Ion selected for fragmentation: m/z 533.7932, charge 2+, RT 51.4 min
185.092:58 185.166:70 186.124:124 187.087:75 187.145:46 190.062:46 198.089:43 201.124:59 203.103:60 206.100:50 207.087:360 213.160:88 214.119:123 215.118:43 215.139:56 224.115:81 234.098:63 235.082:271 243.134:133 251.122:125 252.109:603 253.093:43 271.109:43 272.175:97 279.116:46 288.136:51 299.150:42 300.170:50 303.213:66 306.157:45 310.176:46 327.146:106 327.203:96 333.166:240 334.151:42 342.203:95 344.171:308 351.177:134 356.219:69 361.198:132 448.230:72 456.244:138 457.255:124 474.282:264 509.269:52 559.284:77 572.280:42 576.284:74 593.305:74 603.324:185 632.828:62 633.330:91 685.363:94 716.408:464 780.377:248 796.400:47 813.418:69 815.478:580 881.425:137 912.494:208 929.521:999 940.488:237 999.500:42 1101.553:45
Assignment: HNVLELWR
Match confidence: firm, 99%
Modified residues: none
Mass error: -0.1 ppm
Bond coverage: 6 of 7
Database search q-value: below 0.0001
From protein: Uncharacterized protein (LMXM_05_0890, E9AKJ5)
Protein positions: 61-68
Species: Leishmania mexicana
Order not fixed by the main ion series: W7-R8
Ion assignments:
185.092 58 none
185.166 70 int(VL-28)
186.124 124 int(NV-28)
187.087 75 none
187.145 46 none
190.062 46 none
198.089 43 none
201.124 59 none
203.103 60 none
206.100 50 none
207.087 360 none
213.160 88 int(VL)
214.119 123 int(NV)
215.118 43 none
215.139 56 int(LE-28)
224.115 81 a2
234.098 63 b2-18
235.082 271 b2-17
243.134 133 int(LE)
251.122 125 none
252.109 603 b2
253.093 43 none
271.109 43 none
272.175 97 int(LW-28)
279.116 46 none
288.136 51 none
299.150 42 none
300.170 50 int(LW)
303.213 66 none
306.157 45 none
310.176 46 none
327.146 106 none
327.203 96 int(NVL)
333.166 240 b3-18
334.151 42 b3-17
342.203 95 int(VLE)
344.171 308 y2-17
351.177 134 b3
356.219 69 int(LEL)
361.198 132 y2
448.230 72 none
456.244 138 int(NVLE)
457.255 124 y3-17
474.282 264 y3
509.269 52 none
559.284 77 none
572.280 42 none
576.284 74 none
593.305 74 b5
603.324 185 y4
632.828 62 none
633.330 91 none
685.363 94 none
716.408 464 y5
780.377 248 none
796.400 47 none
813.418 69 none
815.478 580 y6
881.425 137 none
912.494 208 y7-17
929.521 999 y7
940.488 237 none
999.500 42 none
1101.553 45 none

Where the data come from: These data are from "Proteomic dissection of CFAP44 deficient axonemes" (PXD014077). The specimen is from Leishmania mexicana MHOM/GT/2001/U1103. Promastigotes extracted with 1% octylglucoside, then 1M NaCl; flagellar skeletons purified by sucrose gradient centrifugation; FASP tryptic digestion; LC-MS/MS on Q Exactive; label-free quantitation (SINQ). Recorded for this sample: strain: MHOM/GT/2001/U1103 Cas9 T7; material: flagellar skeletons (axonemes) of promastigotes; genotype: parental (Cas9 T7); extract: detergent- and salt-insoluble flagellar skeleton fraction. The peptides result from digestion with trypsin. Precursors were fragmented using HCD; instrument: Q Exactive.